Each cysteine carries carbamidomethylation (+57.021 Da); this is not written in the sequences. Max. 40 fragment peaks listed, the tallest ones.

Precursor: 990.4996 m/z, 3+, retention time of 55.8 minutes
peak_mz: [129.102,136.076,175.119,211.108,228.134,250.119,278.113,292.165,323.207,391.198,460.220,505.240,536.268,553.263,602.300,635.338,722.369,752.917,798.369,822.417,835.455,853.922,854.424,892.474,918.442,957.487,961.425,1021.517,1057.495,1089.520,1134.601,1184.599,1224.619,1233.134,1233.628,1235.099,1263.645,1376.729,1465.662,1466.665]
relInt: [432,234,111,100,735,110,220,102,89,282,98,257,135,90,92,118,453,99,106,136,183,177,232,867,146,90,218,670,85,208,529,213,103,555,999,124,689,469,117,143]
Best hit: LNYNPPKDDGSTYKIELEGISVMVMR (confidence 99%)
Mods: none
Molecular formula: C130H209N33O42S2
Error: +3.2 ppm
Explained intensity: 86%
Bond coverage: 16 of 25
Taxon: Homo sapiens
Neutral mass: 2968.477 Da
Assigned peaks: Y immonium = 136.076; y1 = 175.119; b2-17 = 211.108; b2 = 228.134; internal NY-28 = 250.119; internal NY = 278.113; internal YK = 292.165; internal PPK = 323.207; b3 = 391.198; b4 = 505.240; y4 = 536.268; internal PPKDD = 553.263; y5 = 635.338; y6 = 722.369; y13^2 = 752.917; y7 = 835.455; b15^2 = 853.922; b15^2 iso1 = 854.424; y8 = 892.474; b16^2 = 918.442; y9 = 1021.517; b9 = 1057.495; y10 = 1134.601; y21^2 = 1184.599; y22-17^2 = 1224.619; y22^2 = 1233.134; y22^2 iso1 = 1233.628; y11 = 1263.645; y12 = 1376.729; b13 = 1465.662; b13 iso1 = 1466.665

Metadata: Species sampled: Homo sapiens. Proteins were digested with trypsin. The fragmentation method was HCD.